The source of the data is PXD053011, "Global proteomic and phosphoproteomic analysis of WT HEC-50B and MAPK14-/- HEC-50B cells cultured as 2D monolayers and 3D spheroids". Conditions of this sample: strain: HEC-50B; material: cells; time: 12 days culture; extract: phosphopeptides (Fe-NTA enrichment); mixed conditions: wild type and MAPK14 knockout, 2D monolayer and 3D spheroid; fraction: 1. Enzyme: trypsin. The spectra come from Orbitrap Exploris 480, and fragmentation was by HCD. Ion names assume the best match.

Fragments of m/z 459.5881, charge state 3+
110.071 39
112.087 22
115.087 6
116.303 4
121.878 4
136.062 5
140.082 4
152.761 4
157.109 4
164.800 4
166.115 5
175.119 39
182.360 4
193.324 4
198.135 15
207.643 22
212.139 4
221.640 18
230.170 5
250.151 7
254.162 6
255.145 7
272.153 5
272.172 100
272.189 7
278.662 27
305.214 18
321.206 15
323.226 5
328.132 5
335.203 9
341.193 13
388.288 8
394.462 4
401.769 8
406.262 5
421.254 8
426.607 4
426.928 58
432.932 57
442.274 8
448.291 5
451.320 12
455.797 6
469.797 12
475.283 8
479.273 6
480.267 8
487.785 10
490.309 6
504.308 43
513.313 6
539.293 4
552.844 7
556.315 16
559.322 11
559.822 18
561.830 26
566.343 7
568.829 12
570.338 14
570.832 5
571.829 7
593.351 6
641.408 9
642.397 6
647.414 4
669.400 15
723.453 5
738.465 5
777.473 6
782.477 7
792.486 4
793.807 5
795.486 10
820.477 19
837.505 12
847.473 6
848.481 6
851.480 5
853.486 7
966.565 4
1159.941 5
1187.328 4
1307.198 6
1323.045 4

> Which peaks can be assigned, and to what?
175.12 y1
272.17 y2
442.27 b1
221.64 b1²⁺
250.15 b2²⁺
556.32 b3
278.66 b3²⁺
669.40 b4
335.20 b4²⁺
782.48 b5
469.80 b6²⁺
157.11 y1-H2O
254.16 y2-H2O
255.15 y2-NH3
341.19 y3-H3PO4
837.51 y8-H3PO4
504.31 b7-H3PO4²⁺
641.41 a4
426.93 prec-H3PO4³⁺
110.07 imm H
112.09 imm R-NH3
305.21 tag ion

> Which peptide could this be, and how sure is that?
- [TMTpro]-HGGLIRS[Phospho]PR, near certain